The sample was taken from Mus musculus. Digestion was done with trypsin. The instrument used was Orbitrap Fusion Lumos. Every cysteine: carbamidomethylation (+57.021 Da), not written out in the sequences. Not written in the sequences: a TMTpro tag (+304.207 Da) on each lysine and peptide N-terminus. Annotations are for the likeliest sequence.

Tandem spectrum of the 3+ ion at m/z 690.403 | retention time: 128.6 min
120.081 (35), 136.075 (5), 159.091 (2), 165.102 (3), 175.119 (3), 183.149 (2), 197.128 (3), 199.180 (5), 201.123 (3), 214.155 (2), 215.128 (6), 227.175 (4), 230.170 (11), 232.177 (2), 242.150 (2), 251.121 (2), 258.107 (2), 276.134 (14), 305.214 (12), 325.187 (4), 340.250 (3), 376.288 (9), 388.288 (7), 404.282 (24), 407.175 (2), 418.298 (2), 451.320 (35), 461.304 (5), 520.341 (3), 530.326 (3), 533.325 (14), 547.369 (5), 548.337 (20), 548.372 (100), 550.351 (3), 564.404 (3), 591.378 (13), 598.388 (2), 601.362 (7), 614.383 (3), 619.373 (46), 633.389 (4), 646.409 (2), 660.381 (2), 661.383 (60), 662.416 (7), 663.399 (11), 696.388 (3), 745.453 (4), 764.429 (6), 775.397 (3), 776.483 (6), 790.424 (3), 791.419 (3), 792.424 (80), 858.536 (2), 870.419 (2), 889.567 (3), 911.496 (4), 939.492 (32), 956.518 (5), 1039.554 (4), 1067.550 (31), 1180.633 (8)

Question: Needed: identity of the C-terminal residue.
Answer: Lysine, i.e. K.

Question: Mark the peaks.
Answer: y1 (451.320); y2 (548.372); y3 (663.399); y4 (776.483); y5 (889.567); b1 (404.282); b2 (533.325); b3 (661.383); b4 (792.424); b5 (939.492); b6 (1067.550); b7 (1180.633); b4-17 (775.397); a1 (376.288); a3 (633.389); a4 (764.429); a5 (911.496); a6 (1039.554); internal IL-28 (199.180); internal QI-28 (214.155); internal IL (227.175); internal QI (242.150); internal EQ (258.107); internal FQ (276.134); internal QMF (407.175); imm. F (120.081); intact tag (305.214)

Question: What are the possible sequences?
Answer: VEQMFQILLDPK (confident, 99%)

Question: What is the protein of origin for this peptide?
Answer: Protein unc-45 homolog A (Unc45a, Q99KD5), residues 153 to 164.

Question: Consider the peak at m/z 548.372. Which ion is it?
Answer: At m/z 548.372: y2, corresponding to the last 2 residues (PK), charge 1+.